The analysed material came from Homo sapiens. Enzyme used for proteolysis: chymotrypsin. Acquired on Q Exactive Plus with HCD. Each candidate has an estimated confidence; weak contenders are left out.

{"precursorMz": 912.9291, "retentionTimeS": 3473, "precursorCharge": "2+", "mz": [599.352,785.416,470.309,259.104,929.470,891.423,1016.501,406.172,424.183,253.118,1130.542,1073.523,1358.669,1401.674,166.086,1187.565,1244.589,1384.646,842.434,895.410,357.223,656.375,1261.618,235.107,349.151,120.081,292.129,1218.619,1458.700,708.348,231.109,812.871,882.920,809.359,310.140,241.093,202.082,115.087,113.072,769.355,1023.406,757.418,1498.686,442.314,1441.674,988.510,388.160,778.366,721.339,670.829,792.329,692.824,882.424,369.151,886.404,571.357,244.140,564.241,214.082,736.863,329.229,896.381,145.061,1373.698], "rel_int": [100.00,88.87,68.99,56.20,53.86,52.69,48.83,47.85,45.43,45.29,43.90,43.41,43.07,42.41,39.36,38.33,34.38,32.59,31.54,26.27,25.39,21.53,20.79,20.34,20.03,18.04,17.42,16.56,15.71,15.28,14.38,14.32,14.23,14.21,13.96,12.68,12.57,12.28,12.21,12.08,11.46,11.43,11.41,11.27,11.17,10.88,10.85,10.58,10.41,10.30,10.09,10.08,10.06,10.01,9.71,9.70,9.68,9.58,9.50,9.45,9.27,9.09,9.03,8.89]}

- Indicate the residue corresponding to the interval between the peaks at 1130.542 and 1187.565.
  gap=57.023; residue=glycine (G); residue mass=57.021

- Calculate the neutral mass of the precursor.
  It is 1823.844 Da, since (m/z − 1.00728) × 2 gives that value.

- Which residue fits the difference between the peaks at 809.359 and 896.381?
  The distance between the peaks is 87.022, which fits the residue mass of serine (S), 87.032.

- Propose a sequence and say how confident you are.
  RSLLEGEGSSGGGGR(cit)GGGSF (0.90)

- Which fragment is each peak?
  120.08 [immonium F]; 145.06 [internal GS]; 166.09 [y1]; 202.08 [internal SGG]; 235.11 [y2-H2O]; 244.14 [b2]; 253.12 [y2]; 259.10 [internal SGGG]; 292.13 [y3-H2O]; 310.14 [y3]; 329.23 [a3]; 349.15 [y4-H2O]; 357.22 [b3]; 406.17 [y5-H2O]; 424.18 [y5]; 442.31 [a4]; 470.31 [b4]; 564.24 [y6-NH3]; 571.36 [a5]; 599.35 [b5]; 656.38 [b6]; 692.82 [b15-NH3++]; 721.34 [b16-NH3++]; 757.42 [a7]; 778.37 [b18-NH3++]; 785.42 [b7]; 792.33 [y10-NH3]; 809.36 [y10]; 842.43 [b8]; 896.38 [y11]; 929.47 [b9]; 988.51 [a10]; 1016.50 [b10]; 1023.41 [y13-NH3]; 1073.52 [b11]; 1130.54 [b12]; 1187.57 [b13]; 1244.59 [b14]; 1384.65 [b15-NH3]; 1401.67 [b15]; 1441.67 [b16-NH3]; 1458.70 [b16]; 1498.69 [b17-NH3]

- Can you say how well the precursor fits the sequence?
  The computed m/z is 912.9272; the error is therefore +2.1 ppm.